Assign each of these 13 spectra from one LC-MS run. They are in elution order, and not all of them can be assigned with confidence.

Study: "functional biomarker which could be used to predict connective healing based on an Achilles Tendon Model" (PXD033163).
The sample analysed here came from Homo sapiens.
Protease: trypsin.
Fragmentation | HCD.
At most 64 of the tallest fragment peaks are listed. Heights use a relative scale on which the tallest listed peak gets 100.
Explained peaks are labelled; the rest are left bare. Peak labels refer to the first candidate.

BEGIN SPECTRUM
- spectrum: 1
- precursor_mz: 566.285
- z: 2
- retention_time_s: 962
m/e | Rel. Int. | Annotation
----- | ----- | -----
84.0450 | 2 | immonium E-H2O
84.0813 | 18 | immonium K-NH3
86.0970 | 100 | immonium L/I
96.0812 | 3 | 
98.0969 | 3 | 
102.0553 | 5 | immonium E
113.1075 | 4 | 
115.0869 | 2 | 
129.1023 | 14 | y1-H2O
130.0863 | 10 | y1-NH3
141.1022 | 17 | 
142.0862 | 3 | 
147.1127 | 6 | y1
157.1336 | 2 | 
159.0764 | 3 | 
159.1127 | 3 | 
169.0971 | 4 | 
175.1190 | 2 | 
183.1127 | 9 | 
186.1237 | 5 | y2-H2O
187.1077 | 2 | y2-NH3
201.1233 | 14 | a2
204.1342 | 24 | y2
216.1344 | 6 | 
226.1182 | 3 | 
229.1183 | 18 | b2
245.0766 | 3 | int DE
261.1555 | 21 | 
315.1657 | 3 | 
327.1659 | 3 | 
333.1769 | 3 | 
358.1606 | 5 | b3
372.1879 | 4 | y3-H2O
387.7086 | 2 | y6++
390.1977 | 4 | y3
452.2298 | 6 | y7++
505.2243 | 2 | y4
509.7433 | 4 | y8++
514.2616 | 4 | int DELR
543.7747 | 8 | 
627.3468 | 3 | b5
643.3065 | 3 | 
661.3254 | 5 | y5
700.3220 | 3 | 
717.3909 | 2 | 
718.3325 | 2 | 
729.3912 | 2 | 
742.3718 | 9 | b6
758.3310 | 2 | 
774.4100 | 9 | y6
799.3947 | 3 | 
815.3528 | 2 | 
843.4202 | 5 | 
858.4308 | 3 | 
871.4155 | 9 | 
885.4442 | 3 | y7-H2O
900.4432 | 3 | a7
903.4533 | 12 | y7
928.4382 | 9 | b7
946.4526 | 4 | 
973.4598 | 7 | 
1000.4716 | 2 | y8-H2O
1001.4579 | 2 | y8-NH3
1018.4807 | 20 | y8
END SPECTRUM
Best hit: LDELRDE(+57.02)GK
Assignment confidence: low
Close rivals: LDELRD(+57.02)EGK - very low; LDELRDEGK(+57.02) - very low
Localization is not certain.

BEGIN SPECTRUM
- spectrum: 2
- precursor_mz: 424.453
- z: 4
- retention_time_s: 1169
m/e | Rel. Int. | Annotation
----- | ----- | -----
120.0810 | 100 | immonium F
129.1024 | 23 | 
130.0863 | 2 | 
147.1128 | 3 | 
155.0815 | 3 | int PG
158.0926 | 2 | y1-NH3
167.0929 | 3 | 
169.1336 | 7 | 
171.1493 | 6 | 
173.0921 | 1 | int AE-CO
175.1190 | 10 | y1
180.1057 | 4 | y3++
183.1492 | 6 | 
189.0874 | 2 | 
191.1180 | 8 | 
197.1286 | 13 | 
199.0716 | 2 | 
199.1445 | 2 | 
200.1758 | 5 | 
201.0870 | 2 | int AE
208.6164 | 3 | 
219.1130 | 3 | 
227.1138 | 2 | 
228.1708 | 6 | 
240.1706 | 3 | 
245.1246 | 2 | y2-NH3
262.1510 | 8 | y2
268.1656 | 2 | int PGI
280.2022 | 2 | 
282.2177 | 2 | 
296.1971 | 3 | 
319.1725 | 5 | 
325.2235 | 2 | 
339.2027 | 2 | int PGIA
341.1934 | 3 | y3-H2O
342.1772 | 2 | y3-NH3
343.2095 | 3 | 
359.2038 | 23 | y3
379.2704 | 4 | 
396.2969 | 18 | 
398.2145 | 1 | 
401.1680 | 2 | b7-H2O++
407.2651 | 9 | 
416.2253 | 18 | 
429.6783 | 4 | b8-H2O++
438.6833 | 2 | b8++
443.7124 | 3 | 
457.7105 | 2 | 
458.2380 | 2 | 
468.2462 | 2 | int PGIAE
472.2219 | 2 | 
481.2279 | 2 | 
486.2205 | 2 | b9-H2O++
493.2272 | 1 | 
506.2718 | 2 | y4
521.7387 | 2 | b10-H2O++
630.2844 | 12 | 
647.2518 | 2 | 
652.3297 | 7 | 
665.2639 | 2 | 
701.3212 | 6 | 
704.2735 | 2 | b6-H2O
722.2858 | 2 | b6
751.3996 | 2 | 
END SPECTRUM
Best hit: (+57.02)-ESSSHHPGIAEFPSR
Assignment confidence: very low
Close rivals: ESSSHH(+57.02)PGIAEFPSR - very low; ESSSH(+57.02)HPGIAEFPSR - very low
Localization is not certain.

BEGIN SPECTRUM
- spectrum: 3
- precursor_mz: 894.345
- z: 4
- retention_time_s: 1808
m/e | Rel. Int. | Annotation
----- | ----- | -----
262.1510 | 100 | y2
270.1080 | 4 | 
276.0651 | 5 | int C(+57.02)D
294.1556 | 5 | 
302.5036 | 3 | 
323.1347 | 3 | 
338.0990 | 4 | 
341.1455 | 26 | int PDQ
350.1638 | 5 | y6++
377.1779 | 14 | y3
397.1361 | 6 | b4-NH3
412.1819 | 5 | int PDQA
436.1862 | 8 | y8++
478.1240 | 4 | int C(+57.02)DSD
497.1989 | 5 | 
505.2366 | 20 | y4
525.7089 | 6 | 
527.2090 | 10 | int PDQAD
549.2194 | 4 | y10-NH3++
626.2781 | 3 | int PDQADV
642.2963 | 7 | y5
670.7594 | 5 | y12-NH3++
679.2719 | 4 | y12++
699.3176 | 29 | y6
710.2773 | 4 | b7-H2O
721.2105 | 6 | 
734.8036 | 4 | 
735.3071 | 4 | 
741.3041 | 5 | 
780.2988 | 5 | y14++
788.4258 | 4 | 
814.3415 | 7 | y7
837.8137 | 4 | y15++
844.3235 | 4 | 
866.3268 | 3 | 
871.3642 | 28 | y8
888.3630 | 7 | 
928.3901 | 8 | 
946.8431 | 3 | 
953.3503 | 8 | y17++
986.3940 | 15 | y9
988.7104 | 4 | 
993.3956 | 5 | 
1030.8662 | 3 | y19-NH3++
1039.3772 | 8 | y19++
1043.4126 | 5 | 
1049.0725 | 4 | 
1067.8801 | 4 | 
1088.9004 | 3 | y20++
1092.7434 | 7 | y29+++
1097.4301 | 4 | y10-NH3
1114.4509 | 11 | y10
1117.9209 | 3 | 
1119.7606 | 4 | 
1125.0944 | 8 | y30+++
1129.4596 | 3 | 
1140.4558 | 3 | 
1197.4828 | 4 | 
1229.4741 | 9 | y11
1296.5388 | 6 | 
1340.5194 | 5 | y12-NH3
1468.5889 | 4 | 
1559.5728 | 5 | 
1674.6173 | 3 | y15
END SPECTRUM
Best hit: SNPDQADVDH(+57.02)DFVGDAC(+57.02)DSDQDQDGDGHQDSR
Assignment confidence: very low
Close rivals: (+57.02)-SNPDQADVDHDFVGDAC(+57.02)DSDQDQDGDGHQDSR - very low; SNPDQADVD(+57.02)HDFVGDAC(+57.02)DSDQDQDGDGHQDSR - very low; SNPDQADVDHD(+57.02)FVGDAC(+57.02)DSDQDQDGDGHQDSR - very low
Localization is not certain.

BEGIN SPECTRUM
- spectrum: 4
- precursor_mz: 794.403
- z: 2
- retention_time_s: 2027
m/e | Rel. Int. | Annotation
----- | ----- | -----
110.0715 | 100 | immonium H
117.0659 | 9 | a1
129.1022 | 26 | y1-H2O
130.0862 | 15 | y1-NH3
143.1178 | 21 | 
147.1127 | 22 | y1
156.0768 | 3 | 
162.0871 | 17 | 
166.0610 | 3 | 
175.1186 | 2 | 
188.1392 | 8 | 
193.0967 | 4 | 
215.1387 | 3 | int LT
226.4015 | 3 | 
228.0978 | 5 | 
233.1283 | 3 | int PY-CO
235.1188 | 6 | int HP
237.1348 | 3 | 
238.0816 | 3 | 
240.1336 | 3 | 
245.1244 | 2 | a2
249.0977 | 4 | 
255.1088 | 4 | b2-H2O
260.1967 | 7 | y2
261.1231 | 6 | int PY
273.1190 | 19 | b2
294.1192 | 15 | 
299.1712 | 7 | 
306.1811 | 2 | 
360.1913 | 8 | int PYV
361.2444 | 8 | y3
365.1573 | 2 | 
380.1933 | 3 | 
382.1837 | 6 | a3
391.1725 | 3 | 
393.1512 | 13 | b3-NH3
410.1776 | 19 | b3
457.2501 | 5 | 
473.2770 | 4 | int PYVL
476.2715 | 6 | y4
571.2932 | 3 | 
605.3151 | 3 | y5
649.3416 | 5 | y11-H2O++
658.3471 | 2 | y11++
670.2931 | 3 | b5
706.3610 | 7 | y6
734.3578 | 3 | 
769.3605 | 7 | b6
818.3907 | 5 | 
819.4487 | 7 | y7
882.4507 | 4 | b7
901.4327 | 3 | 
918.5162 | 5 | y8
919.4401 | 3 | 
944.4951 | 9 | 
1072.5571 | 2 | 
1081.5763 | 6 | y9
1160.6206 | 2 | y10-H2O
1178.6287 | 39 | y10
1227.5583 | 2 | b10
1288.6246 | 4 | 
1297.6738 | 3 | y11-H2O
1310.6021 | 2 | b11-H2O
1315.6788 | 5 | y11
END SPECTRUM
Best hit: (+57.02)-SQHPYVLTEDTLK
Assignment confidence: medium
Close rivals: none close

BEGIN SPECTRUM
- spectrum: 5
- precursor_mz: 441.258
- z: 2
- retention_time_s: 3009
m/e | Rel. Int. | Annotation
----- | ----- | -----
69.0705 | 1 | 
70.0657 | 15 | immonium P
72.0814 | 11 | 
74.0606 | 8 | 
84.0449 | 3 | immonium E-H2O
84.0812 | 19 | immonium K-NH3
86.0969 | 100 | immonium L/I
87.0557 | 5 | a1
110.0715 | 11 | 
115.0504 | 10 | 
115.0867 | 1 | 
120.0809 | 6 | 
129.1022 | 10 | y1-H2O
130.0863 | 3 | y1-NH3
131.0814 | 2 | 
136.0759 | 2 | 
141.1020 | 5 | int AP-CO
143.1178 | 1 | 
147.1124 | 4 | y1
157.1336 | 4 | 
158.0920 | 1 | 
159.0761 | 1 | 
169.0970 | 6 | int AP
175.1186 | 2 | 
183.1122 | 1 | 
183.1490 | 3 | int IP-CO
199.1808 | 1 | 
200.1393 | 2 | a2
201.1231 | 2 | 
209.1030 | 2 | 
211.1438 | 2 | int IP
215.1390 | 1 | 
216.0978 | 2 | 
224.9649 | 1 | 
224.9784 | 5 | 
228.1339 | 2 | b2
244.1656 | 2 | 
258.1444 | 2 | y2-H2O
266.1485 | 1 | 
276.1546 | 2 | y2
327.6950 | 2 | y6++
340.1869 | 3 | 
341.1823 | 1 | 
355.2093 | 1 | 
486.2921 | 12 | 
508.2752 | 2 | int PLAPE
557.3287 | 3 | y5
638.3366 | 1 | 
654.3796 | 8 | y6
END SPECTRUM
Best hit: NIPLAPEK
Assignment confidence: low
Close rivals: none close

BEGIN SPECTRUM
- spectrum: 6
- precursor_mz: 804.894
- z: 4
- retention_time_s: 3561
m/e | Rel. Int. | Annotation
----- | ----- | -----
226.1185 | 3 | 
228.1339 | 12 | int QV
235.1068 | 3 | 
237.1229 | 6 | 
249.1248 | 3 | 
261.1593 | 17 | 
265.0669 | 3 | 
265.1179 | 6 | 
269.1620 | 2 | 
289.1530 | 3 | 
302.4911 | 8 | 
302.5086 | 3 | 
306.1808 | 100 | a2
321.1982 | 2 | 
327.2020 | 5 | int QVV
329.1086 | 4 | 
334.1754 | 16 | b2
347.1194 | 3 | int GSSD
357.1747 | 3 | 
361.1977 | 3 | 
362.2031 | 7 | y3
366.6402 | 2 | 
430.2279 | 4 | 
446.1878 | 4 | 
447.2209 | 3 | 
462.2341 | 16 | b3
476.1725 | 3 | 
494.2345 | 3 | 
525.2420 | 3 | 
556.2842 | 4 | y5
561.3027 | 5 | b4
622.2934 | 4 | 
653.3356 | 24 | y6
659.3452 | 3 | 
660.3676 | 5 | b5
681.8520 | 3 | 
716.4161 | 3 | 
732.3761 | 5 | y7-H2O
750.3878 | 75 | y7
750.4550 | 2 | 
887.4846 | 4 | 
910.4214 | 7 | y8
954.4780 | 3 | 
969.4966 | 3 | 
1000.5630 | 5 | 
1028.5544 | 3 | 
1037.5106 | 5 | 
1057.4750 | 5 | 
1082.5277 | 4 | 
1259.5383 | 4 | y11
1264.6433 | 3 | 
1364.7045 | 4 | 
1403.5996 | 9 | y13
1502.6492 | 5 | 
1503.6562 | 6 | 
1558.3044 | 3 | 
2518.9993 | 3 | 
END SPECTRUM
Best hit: (+57.02)-YIQVVYLHNNNISVVGSSDFC(+57.02)PPGHNTK
Assignment confidence: low
Close rivals: none close

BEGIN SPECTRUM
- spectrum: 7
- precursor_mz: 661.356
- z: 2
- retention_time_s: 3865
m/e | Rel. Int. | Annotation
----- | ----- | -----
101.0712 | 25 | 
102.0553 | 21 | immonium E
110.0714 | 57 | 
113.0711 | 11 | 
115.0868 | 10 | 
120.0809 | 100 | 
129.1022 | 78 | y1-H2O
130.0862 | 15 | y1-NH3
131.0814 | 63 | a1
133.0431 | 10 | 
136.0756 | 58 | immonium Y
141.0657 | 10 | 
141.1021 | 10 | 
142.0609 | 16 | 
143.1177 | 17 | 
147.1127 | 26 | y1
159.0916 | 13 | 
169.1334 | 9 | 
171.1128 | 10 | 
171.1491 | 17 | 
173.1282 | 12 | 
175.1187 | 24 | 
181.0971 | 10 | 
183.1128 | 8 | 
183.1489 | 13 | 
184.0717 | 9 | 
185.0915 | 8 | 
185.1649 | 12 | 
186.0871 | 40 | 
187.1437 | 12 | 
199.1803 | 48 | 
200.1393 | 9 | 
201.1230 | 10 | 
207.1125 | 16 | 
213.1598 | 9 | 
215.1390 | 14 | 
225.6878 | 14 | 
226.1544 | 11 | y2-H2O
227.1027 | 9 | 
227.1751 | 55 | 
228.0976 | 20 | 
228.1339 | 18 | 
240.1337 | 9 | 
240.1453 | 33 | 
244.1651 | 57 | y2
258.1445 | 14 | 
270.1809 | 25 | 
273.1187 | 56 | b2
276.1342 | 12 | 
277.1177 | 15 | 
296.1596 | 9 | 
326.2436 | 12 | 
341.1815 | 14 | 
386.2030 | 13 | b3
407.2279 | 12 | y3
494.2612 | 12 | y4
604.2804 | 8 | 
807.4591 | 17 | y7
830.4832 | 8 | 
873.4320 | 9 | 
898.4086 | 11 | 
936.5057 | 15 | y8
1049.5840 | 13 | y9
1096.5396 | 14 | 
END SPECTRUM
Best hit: (+57.02)-TNLESILSYPK
Assignment confidence: medium
Close rivals: none close

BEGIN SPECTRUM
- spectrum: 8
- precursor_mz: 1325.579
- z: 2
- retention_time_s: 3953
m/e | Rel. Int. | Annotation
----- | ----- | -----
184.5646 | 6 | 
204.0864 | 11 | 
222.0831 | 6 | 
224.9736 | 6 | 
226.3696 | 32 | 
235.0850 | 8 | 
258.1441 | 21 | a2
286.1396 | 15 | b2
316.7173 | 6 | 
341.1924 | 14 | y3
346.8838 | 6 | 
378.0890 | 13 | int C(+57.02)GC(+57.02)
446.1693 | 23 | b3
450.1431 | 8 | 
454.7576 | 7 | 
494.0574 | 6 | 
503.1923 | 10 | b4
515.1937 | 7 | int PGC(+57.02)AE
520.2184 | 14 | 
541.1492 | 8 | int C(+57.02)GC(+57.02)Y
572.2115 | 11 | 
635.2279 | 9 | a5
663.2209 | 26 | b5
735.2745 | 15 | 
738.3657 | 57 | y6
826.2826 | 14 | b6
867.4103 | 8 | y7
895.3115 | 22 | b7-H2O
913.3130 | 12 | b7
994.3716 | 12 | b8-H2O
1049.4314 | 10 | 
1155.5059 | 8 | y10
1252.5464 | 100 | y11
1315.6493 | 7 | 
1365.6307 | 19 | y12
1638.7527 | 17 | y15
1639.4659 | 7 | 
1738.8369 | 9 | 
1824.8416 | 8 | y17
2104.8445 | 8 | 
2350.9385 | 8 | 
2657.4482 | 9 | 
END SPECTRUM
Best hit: (+57.02)-DLC(+57.02)GC(+57.02)YSVSSVLPGC(+57.02)AEPWNHGK
Assignment confidence: medium
Close rivals: none close

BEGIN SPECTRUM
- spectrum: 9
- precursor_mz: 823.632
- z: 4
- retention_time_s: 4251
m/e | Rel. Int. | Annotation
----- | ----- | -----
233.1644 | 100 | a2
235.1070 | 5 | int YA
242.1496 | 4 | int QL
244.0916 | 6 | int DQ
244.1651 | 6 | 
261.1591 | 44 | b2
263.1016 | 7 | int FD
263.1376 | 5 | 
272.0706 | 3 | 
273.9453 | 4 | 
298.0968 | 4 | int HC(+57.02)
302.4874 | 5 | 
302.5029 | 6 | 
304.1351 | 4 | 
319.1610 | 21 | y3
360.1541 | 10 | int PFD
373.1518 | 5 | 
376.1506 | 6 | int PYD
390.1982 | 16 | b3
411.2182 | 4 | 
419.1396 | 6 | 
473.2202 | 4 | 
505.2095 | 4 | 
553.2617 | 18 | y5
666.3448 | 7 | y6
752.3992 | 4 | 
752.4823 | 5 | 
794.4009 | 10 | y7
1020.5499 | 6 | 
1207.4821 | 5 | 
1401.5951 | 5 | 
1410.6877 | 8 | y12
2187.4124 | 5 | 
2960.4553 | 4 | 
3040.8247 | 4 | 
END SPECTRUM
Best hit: FLEPFDIDDHQQVHC(+57.02)PYDQLQIYAN(+0.98)GK
Assignment confidence: fairly high
Close rivals: none close
Calculated mass: 3290.4979 Da | Bond coverage: 7 of 26 | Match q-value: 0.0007

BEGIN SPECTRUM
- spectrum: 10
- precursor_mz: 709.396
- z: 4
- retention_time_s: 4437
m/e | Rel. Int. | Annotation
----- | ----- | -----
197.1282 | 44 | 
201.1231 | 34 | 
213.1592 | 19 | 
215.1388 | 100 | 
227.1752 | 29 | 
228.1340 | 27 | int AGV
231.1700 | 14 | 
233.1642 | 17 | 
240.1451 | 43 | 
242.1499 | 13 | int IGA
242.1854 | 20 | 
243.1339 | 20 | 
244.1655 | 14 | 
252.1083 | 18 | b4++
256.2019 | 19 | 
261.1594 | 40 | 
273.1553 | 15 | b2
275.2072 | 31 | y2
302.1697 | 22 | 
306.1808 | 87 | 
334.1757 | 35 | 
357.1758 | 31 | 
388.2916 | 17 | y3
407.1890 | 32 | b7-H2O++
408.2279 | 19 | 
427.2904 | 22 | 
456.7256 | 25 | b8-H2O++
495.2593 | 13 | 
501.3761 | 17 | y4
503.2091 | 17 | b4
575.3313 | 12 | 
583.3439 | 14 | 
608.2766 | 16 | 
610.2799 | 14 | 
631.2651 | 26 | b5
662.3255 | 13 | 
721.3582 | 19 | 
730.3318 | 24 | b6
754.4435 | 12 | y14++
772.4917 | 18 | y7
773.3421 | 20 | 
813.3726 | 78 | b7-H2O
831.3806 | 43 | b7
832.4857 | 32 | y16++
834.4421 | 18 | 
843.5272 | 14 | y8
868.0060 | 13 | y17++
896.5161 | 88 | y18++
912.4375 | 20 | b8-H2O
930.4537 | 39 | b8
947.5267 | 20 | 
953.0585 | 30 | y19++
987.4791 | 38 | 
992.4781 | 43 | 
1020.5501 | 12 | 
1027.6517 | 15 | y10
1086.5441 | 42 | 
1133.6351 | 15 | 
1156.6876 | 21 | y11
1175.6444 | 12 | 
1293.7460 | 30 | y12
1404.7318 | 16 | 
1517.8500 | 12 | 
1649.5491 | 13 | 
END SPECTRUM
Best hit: (+57.02)-SKDDQVTVIGAGVTLHEALAAAELLKK
Assignment confidence: low
Close rivals: SK(+57.02)DDQVTVIGAGVTLHEALAAAELLKK - very low
Localization is not certain.

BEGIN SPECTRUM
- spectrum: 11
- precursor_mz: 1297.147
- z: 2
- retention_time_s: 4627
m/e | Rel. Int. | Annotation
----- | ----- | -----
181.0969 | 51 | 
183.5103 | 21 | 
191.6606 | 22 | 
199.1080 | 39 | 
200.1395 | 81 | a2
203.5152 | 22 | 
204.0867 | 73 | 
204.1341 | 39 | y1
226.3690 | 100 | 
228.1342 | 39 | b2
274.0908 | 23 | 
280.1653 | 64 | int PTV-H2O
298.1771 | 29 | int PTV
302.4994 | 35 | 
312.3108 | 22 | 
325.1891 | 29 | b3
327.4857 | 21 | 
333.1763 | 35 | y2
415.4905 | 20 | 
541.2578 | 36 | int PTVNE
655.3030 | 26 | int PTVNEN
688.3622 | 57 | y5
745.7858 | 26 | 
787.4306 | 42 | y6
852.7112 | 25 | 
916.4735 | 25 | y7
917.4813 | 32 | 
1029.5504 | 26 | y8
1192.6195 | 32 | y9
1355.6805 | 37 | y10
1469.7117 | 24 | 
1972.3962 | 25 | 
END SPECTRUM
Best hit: NIPTVNENLENYYLEVNQLEK(+57.02)
Assignment confidence: low
Close rivals: NIPTVNENLENYYLEVNQLE(+57.02)K - very low
Localization is not certain.

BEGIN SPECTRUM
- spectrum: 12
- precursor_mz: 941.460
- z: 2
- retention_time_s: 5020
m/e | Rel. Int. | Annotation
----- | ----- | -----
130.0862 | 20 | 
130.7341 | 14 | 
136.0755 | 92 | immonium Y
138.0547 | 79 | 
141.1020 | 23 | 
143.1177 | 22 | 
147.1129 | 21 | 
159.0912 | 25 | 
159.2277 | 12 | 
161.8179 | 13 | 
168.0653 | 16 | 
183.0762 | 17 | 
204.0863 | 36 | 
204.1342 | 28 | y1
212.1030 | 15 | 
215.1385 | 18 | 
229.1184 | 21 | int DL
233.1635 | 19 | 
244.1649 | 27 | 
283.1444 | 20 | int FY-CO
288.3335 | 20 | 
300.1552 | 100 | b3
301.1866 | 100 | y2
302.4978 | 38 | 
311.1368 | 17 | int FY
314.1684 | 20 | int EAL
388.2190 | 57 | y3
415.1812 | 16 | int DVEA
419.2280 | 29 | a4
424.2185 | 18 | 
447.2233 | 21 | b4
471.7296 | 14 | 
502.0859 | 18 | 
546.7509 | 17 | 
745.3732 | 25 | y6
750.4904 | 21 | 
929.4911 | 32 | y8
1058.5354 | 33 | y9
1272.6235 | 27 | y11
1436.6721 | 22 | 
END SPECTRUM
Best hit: ADLFYDVEALDLESPK(+57.02)
Assignment confidence: medium
Close rivals: none close

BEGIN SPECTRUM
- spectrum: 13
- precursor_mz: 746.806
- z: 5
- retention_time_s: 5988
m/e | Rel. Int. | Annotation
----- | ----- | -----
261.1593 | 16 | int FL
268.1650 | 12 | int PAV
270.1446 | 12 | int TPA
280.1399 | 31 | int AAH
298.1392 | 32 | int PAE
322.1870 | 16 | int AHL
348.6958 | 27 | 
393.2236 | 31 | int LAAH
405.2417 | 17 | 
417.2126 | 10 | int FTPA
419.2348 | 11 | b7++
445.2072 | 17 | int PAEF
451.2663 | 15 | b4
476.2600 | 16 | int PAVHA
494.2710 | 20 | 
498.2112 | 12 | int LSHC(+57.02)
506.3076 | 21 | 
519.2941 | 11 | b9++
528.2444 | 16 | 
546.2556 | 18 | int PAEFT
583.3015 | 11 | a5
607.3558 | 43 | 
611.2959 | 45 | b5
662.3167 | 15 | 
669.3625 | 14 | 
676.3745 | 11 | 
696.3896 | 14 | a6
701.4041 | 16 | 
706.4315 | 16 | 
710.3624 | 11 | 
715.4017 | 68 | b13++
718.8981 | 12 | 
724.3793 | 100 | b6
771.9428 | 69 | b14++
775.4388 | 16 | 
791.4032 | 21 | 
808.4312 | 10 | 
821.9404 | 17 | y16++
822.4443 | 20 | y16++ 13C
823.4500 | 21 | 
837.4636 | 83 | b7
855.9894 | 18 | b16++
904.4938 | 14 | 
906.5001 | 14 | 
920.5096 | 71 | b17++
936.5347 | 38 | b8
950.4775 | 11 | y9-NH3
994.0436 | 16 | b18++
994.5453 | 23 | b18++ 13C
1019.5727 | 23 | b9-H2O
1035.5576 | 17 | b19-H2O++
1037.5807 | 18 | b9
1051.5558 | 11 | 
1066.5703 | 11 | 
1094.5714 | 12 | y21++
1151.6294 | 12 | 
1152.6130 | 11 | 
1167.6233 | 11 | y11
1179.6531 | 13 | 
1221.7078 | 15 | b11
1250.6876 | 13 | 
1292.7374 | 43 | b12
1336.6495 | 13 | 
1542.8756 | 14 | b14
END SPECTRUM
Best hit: LLSHC(+57.02)LLVTLAAHLPAEFTPAVHASLDKFLASVST
Assignment confidence: fairly high
Close rivals: none close
Calculated mass: 3728.9964 Da | Bond coverage: 15 of 34 | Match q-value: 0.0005 | Specificity: one end was not made by the enzyme